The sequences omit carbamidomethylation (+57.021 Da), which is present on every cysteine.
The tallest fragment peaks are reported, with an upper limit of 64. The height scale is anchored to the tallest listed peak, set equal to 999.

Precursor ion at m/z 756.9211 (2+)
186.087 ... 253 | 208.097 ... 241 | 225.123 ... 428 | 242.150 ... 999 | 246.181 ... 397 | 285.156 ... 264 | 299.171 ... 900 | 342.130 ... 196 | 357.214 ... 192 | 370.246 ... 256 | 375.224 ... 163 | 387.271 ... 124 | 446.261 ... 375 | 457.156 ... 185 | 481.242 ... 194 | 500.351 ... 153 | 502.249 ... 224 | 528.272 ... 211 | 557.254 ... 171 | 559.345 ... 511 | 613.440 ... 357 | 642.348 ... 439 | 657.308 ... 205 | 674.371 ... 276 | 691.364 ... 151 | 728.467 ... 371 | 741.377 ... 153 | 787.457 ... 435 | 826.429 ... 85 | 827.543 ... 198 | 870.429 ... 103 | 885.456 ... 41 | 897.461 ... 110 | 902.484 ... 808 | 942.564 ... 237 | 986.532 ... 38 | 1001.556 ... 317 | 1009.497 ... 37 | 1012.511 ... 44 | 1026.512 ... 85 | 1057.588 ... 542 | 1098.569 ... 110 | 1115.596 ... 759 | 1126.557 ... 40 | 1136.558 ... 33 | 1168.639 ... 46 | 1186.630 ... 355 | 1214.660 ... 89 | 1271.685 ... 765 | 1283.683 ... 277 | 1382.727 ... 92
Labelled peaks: b2 242.150, b3 299.171, y8 902.484, y12 1271.685, y10 1115.596, y5 559.345, y7 787.457, b2-NH3 225.123, y2 246.181, y4 446.261, y9 1001.556, y6 674.371, QGV internal 285.156, QG internal 186.087, y3-H2O 357.214, y3 375.224, y13-H2O^2 691.364, y10-NH3 1098.569, y13-NH3 1382.727, y11 1214.660, y8-NH3 885.456
Potential peptides: {"IQGVNVDLDLAEVK": 0.90}
Mods: none | Monoisotopic mass: 1511.8195 Da | Intensity explained: 59% | Protein's organism: Salmo salar | Measured neutral mass: 1511.828 Da | Order not shown by the fragments: I1-Q2, V13-K14

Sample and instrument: The sample was sourced from Salmo salar. The sample: material: blood plasma. Digestion: trypsin. Measured on Q Exactive.